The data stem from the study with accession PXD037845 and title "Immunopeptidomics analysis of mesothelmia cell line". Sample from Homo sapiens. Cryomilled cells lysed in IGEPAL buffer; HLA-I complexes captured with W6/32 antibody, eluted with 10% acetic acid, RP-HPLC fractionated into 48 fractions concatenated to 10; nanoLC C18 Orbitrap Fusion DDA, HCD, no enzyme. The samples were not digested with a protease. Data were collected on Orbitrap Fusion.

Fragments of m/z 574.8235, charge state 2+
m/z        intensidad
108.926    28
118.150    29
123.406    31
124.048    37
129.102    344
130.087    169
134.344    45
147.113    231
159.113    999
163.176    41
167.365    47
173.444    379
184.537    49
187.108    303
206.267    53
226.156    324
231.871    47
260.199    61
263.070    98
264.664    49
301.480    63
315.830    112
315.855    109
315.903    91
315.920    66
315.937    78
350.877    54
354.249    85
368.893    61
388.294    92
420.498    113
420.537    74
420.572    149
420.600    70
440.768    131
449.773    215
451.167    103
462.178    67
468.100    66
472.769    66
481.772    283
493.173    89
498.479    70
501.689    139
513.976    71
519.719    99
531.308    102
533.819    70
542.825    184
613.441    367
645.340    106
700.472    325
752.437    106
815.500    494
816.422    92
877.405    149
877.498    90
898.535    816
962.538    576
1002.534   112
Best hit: SVM(ox)DSPKKLK
Assignment confidence: 0.99
Modified residues: oxidation on M3 | Molecular formula: C49H89N13O16S | Explained intensity: 65% | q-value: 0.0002 | From protein: THAP domain-containing protein 6 (THAP6, Q8TBB0) | Precursor neutral mass: 1147.632 Da | Residues whose order the peaks leave open: P6-K7
Assignments: 147.113 [y1 +K]; 260.199 [y2 +L]; 388.294 [y3 +K]; 613.441 [y5 +PK]; 700.472 [y6 +S]; 815.500 [y7 +D]; 962.538 [y8 +M(ox)]; 481.772 [y8^2+]; 531.308 [y9^2+ +V]; 187.108 [b2 +SV]; 1002.534 [b9]; 129.102 [y1-H2O]; 130.087 [y1-NH3]; 898.535 [y8-CH4SO]; 449.773 [y8-CH4SO^2+]; 472.769 [y8-H2O^2+]; 159.113 [a2]; 542.825 [prec-CH4SO^2+]; 226.156 [internal PK]; 263.070 [internal M(ox)D]; 354.249 [internal PKK]